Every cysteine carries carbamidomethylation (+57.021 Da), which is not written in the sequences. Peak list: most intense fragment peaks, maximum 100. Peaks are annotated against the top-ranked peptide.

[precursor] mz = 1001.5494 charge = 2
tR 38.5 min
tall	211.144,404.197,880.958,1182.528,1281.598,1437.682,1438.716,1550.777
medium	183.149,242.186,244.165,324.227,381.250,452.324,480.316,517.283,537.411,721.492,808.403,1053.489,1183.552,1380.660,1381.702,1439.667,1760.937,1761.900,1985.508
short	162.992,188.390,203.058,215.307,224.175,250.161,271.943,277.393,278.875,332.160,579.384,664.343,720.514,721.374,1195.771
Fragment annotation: 183.149 int(LP-CO) | 211.144 int(LP) | 224.175 b2-H2O | 242.186 b2 | 244.165 y2 | 324.227 int(LPI) | 381.250 int(PIIG) | 404.197 y3 | 452.324 b4 | 480.316 int(PIIGV) | 517.283 y4 | 579.384 int(PIIGVV) | 664.343 y5 | 721.374 y6 | 721.492 b7 | 808.403 y7 | 880.958 y16(2+) | 1053.489 y9 | 1182.528 y10 | 1281.598 y11 | 1380.660 y12 | 1437.682 y13 | 1550.777 y14 | 1760.937 y16
Ranked matches:
1. KLPIIGVVENMSGFICPK - firm
Chemical formula: C91H152N22O24S2; Theoretical neutral mass: 2001.0791 Da; Bonds covered: 13 of 17; Source protein: Cytosolic Fe-S cluster assembly factor NUBP1 (NUBP1, P53384); Residues: 220-237; Measured neutral mass: 2001.084 Da

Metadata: The sample was prepared from Homo sapiens. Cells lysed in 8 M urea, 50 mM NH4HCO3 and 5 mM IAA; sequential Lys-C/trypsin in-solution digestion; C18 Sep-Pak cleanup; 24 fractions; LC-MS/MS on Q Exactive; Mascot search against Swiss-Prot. The sample: run type: fraction series; strain: Hep3B; material: cells; health: hepatocellular carcinoma; method: Q Exactive, data-dependent LC-MS/MS; fraction: fraction 24. The method of fragmentation was HCD.